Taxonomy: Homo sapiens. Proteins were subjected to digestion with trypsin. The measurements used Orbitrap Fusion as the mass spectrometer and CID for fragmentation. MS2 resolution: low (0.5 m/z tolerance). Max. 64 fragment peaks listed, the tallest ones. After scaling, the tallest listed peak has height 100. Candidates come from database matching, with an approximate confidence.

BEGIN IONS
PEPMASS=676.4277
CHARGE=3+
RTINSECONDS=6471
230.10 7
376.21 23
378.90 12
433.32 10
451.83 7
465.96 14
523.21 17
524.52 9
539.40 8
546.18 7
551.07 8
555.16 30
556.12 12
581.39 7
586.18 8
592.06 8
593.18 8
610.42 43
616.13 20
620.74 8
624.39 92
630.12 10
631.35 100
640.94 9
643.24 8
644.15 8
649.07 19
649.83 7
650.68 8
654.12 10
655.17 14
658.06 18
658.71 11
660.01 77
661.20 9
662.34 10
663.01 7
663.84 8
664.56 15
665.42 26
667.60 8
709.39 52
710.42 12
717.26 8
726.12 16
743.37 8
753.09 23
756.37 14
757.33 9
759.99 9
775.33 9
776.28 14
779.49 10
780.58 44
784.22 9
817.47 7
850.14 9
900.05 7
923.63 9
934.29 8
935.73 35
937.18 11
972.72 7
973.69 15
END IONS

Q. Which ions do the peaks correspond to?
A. 376.21: y1, 523.21: y2, 610.42: y3, 709.39: y4, 780.58: y5, 465.96: b4(2+), 539.40: b5(2+), 624.39: b6(2+), 660.01: b7(2+), 753.09: b9(2+), 817.47: b10-18(2+), 710.42: y4 13C

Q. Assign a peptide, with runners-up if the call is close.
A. [TMT6plex]-K[TMT6plex]FPVFK[Acetyl]AVSFK[TMT6plex] - 99%

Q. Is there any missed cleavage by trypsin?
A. Uncut after K1; total 1.

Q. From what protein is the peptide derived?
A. Cystatin-B (CSTB, P04080), residues 34 to 44.

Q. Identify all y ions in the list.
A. y1, y2, y3, y4 and y5.

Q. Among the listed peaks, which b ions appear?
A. b4, b5, b6, b7 and b9.